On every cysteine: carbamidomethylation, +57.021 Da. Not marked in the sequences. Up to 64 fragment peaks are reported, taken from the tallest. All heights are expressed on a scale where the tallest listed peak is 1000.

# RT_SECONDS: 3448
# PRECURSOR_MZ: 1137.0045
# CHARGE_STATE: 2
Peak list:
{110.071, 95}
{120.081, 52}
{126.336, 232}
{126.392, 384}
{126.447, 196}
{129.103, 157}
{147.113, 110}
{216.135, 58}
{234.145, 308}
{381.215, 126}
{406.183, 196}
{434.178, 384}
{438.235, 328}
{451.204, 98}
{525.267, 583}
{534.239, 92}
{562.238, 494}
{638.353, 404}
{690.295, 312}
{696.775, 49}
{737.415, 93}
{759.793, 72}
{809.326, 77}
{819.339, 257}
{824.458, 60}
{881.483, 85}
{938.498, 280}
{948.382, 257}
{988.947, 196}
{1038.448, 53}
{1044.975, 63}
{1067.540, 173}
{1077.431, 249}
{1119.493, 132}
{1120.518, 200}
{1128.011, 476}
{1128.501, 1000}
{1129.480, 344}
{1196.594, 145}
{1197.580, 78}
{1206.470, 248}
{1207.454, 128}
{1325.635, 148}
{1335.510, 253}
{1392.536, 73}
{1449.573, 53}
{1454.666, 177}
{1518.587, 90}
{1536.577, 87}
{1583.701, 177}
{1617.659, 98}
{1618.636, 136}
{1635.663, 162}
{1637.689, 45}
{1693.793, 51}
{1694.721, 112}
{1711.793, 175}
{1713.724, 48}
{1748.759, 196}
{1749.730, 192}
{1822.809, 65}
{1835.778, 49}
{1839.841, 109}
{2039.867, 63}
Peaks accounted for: 147.113 (y1+), 234.145 (y2+), 381.215 (y3+), 438.235 (y4+), 525.267 (y5+), 638.353 (y6+), 737.415 (y7+), 824.458 (y8+), 881.483 (y9+), 938.498 (y10+), 1067.540 (y11+), 1196.594 (y12+), 1325.635 (y13+), 1454.666 (y14+), 1583.701 (y15+), 1711.793 (y16+), 1839.841 (y17+), 988.947 (y18++), 434.178 (b4+), 562.238 (b5+), 690.295 (b6+), 819.339 (b7+), 948.382 (b8+), 1077.431 (b9+), 1206.470 (b10+), 1335.510 (b11+), 1392.536 (b12+), 696.775 (b12++), 1449.573 (b13+), 1536.577 (b14+), 1635.663 (b15+), 1748.759 (b16+), 1835.778 (b17+), 2039.867 (b19+), 129.103 (y1-H2O+), 216.135 (y2-H2O+), 1694.721 (y16-NH3+), 1822.809 (y17-NH3+), 1518.587 (b14-H2O+), 759.793 (b14-H2O++), 1617.659 (b15-H2O+), 1618.636 (b15-NH3+), 809.326 (b15-H2O++), 406.183 (a4+), 1128.011 (parent-H2O++), 1128.501 (parent-NH3++), 451.204 (internal GQHQ), 110.071 (imm H), 120.081 (imm F)
First choice: (-17.03)-QGQHQQEEEEEGGSVLSGFSK
Confidence: 0.99
Other contenders: -
Monoisotopic mass: 2271.9880 Da

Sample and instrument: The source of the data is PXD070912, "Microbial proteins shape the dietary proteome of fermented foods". Proteolytic enzyme: trypsin. Instrument = Orbitrap Exploris 480; fragmentation = HCD.